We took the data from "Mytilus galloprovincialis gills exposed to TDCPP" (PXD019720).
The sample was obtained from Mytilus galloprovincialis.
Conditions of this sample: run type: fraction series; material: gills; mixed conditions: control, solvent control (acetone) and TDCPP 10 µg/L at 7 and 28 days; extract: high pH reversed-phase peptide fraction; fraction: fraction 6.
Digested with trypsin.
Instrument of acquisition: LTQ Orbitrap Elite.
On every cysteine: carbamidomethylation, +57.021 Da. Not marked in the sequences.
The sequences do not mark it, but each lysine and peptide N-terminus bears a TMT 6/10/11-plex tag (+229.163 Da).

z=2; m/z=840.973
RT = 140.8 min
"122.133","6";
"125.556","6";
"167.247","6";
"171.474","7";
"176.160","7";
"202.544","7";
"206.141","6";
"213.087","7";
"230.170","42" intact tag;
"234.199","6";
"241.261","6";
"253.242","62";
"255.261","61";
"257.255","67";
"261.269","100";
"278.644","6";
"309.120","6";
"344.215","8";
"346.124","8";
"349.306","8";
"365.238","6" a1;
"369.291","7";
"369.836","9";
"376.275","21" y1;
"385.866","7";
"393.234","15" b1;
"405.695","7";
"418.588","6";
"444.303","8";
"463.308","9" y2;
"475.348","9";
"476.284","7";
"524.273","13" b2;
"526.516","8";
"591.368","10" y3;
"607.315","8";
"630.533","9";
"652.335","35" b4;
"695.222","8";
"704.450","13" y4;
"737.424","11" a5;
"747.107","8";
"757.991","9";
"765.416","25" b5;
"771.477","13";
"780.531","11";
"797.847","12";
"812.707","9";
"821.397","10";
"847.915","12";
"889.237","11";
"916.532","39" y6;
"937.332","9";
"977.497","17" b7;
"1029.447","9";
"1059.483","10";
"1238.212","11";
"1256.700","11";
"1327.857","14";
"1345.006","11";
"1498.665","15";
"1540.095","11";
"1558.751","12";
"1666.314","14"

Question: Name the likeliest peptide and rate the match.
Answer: YMAGLPDIQSK [99%]

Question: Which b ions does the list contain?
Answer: b1, b2, b4, b5 and b7.